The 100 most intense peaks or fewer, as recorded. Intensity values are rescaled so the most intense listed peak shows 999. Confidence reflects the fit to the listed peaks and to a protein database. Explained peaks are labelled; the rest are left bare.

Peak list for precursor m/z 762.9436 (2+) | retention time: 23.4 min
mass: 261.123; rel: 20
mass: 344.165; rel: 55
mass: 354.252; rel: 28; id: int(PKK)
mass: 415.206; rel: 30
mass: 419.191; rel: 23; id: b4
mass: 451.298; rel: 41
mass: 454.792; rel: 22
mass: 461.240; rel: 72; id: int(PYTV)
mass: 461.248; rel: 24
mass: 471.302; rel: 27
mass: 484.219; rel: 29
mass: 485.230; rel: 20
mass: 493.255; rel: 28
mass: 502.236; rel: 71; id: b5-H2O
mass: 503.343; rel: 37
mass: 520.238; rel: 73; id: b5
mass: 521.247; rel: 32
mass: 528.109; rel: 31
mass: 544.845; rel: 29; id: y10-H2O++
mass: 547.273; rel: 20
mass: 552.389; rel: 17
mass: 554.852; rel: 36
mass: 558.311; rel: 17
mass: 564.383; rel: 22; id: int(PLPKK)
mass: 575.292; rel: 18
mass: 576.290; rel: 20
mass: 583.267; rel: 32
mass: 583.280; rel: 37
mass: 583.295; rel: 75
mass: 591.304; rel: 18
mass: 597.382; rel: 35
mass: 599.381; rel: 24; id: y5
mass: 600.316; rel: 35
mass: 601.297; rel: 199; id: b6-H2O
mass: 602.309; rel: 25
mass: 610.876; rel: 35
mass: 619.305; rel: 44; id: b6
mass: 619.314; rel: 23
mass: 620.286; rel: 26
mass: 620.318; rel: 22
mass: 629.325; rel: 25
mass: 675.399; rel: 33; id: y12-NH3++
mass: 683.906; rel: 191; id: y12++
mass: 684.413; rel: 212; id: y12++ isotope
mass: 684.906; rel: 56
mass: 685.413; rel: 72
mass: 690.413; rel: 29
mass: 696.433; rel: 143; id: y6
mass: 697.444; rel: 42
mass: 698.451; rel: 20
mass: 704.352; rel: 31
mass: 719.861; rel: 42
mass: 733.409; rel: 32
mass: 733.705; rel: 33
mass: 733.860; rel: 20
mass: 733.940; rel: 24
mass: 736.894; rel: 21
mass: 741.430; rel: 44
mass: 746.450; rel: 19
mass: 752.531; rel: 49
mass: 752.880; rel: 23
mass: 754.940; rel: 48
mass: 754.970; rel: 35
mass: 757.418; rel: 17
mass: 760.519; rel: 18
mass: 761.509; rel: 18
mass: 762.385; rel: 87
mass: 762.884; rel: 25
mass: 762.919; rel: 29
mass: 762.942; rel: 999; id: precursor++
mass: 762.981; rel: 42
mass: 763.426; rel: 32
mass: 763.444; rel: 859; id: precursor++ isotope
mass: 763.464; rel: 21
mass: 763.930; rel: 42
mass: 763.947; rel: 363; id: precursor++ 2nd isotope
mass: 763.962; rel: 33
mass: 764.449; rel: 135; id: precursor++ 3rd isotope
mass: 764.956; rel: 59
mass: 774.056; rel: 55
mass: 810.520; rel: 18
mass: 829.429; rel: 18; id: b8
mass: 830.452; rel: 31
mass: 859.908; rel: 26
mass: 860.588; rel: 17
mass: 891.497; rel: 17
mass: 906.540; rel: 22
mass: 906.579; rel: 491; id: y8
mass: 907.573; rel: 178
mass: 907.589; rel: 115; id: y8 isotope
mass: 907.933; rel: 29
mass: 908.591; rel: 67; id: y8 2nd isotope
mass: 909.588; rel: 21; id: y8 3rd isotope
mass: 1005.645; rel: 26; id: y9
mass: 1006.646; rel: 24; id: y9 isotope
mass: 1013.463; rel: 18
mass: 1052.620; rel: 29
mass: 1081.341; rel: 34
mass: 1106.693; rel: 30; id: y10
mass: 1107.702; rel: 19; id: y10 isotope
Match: SAPYTVPLPKKPVQ - 0.99
Modified residues: none
Calculated mass: 1523.8712 Da
Bond coverage: 6 of 13
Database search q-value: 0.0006
Neutral mass: 1523.873 Da
Order not shown by the fragments: S1-A2, P3-Y4, P7-L8, K10-Q14

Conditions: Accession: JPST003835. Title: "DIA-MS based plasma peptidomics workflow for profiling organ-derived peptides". The analysed material came from Mus musculus. Experimental condition: material: liver; extract: endogenous peptide extract. Keep in mind that nobody digested this sample with a protease before measuring it. Spectra were acquired on timsTOF HT.